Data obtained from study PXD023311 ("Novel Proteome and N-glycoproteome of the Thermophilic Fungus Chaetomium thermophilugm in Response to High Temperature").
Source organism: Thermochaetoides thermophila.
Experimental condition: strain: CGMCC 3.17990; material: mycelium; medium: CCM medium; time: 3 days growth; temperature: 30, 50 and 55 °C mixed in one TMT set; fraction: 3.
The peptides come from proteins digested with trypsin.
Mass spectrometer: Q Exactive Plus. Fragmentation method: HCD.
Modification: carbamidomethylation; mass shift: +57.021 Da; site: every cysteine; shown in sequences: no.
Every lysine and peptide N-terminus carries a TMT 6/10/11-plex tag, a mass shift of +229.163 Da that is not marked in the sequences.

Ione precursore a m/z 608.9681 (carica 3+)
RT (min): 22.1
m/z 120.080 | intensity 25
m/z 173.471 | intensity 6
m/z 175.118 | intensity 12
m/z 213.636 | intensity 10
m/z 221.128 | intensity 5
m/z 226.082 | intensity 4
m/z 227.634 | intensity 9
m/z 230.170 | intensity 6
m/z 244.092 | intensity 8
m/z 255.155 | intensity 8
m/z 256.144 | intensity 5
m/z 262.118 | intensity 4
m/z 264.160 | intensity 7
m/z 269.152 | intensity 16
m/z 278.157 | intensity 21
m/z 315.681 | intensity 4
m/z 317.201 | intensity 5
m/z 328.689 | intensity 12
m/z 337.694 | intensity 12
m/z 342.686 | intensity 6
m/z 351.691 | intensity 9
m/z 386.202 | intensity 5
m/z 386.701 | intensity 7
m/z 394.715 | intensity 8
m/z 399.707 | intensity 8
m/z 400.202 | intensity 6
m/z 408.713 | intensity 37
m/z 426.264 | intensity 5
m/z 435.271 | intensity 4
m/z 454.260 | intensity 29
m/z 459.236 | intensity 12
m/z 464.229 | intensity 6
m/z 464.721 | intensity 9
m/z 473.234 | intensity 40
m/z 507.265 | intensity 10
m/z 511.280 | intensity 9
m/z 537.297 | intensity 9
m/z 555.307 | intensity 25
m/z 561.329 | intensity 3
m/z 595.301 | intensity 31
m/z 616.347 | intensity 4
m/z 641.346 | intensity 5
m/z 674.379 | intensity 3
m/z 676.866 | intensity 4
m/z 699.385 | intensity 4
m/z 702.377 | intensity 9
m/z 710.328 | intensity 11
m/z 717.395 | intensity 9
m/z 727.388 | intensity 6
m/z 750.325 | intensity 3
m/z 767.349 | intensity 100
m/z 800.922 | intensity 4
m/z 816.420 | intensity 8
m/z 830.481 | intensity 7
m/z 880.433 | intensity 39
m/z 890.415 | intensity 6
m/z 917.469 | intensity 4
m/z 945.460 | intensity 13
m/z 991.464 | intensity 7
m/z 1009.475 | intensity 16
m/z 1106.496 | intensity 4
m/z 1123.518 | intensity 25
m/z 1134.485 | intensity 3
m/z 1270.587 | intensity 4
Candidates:
1. SHTFNEIGDCFIR, 99%
PTMs: only the fixed ones
Chemical formula: C77[13C]4H122N21[15N]O24S
Monoisotopic mass: 1823.8828 Da
Intensity explained: 77%
Bonds covered: 11 of 12
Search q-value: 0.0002
Organism: Chaetomium thermophilum
Residues the ladder does not order: F11-I12
Assigned peaks: 120.080: immonium F | 175.118: y1 | 226.082: int(NE-18) | 227.634: b2^2 | 230.170: whole tag | 244.092: int(NE) | 262.118: int(FN) | 269.152: b3-18^2 | 278.157: b3^2 | 317.201: b1 | 342.686: b4-18^2 | 351.691: b4^2 | 399.707: b5-18^2 | 400.202: b5-17^2 | 408.713: b5^2 | 426.264: a2 | 435.271: y3 | 454.260: b2 | 464.229: b6-18^2 | 464.721: b6-17^2 | 473.234: b6^2 | 537.297: b3-18 | 555.307: b3 | 595.301: y4 | 674.379: a4 | 702.377: b4 | 710.328: y5 | 750.325: y6-17 | 767.349: y6 | 816.420: b5 | 880.433: y7 | 917.469: a6 | 945.460: b6 | 991.464: y8-18 | 1009.475: y8 | 1106.496: y9-17 | 1123.518: y9 | 1270.587: y10